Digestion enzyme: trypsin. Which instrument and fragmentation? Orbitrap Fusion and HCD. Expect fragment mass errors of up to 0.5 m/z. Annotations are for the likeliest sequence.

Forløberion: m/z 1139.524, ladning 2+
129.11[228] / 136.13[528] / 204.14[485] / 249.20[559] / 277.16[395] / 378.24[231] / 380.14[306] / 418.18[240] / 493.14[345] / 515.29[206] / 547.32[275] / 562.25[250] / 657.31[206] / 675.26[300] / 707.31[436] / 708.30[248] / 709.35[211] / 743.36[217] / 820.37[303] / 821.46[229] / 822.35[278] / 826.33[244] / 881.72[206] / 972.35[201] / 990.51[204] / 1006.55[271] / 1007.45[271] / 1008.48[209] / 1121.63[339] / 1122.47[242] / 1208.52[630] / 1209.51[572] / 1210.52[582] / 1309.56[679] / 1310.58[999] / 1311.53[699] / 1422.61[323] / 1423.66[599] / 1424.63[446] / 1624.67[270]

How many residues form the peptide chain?
The peptide has 20 residues.

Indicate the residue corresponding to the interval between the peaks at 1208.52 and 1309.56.
The gap comes to 101.04. The residue that fits is threonine (T), residue mass 101.05.

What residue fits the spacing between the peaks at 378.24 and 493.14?
Peak-to-peak difference 114.90; matches aspartate (D), residue mass 115.03.

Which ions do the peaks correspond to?
y1-H2O (129.11), Y immonium (136.13), y2 (204.14), a2 (249.20), b2 (277.16), b3 (378.24), y4 (418.18), b4 (493.14), y5 (547.32), y6 (707.31), y6 13C (708.30), b6 (743.36), y7 (820.37), y9 (1006.55), y10 (1121.63), y10 13C (1122.47), y11 (1208.52), y11 13C (1209.51), y12 (1309.56), y13 (1422.61)

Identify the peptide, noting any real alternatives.
LYTDYSLLTSDDALC[Carbamidomethyl]EDVGK (confidence 0.99)

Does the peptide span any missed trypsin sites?
No, none.

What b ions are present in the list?
b2, b3, b4 and b6.